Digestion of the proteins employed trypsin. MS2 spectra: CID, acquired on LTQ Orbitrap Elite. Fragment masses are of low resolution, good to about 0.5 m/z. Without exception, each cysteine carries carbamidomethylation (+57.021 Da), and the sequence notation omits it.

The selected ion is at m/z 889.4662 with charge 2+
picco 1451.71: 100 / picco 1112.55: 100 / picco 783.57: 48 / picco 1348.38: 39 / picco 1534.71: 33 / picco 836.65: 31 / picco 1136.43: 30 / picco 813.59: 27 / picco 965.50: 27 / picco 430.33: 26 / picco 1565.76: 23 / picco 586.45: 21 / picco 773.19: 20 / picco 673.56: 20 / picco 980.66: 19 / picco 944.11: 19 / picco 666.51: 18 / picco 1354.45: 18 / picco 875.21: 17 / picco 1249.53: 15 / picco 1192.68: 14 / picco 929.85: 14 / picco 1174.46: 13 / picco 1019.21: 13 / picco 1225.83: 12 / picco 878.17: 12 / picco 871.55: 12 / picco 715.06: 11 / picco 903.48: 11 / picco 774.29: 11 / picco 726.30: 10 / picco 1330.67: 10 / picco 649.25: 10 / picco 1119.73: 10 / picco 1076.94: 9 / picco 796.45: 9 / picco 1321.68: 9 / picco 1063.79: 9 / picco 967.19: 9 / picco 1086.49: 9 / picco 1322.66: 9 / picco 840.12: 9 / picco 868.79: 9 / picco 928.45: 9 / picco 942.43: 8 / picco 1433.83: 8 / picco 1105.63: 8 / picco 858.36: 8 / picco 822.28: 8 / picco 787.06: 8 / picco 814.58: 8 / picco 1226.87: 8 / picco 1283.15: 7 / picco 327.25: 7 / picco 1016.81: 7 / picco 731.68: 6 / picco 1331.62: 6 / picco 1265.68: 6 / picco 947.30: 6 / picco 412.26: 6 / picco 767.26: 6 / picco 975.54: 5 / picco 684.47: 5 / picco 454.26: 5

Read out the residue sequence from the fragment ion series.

With a charge of 2+, the precursor at m/z 889.4662 amounts to 1776.918 Da as a neutral molecule.

y series, reading in from the C-terminus, initial value water plus a proton (19.018):
y? 430.33: +411.31 = an open gap
y? 586.45: +156.12 = a gap (could be R, or G + V, in either order)
y? 673.56: +87.11 = S
y? 836.65: +163.09 = Y
y? 965.50: +128.85 = E
y? 1112.55: +147.05 = F
y? 1225.83: +113.28 = L/I
y? 1451.71: +225.88 = a gap (could be E + P, or L/I + L/I, in either order)
y? 1565.76: +114.05 = N
Whole peptide (MH+) minus the last y ion: 212.17 = a gap (could be D + P, or L/I + V, in either order)

With a proton (1.007) as the starting point, the b ladder from the N-terminus reads:
b? 327.25: +326.24 = a gap consistent with Y + Y
b? 666.51: +339.26 = an open gap
b? 813.59: +147.08 = F
b? 942.43: +128.84 = E
b? 1105.63: +163.20 = Y
b? 1192.68: +87.05 = S
b? 1249.53: +56.85 = G
b? 1534.71: +285.18 = a gap (could be E + R, or V + W, in either order)
The last b ion falls 225.20 short of MH+ minus water, which corresponds to a gap (could be K/Q + P, in either order)

b 1249.53 plus y 430.33 differs from the neutral mass plus two protons by 99.07 = V
b 1534.71 plus y 430.33 differs from the neutral mass plus two protons by 186.11 = W

Putting the steps together: [212.17]N[225.88]LFEYSGVW[225.20]. This is not a full sequence. I and L are not distinguished.

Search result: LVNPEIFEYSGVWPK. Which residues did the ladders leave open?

- LV: calculated 212.152, observed 212.17
- PE: calculated 226.095, observed 225.88
- PK: calculated 225.148, observed 225.20
Total: 1776.909 Da calculated, 1776.918 Da from the precursor.

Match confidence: high, 99%
Interpreted peaks:
- b3, 327.25
- y3-18, 412.26
- y3, 430.33
- y5, 586.45
- b6-17, 649.25
- b6, 666.51
- y6, 673.56
- y13^2+, 783.57
- b7-17, 796.45
- b7, 813.59
- b7 M+1, 814.58
- y7, 836.65
- b8, 942.43
- y8, 965.50
- b9, 1105.63
- y9, 1112.55
- b10, 1192.68
- y10, 1225.83
- y10 M+1, 1226.87
- b11, 1249.53
- b12-18, 1330.67
- y12-18, 1433.83
- y12, 1451.71
- b13, 1534.71
- y13, 1565.76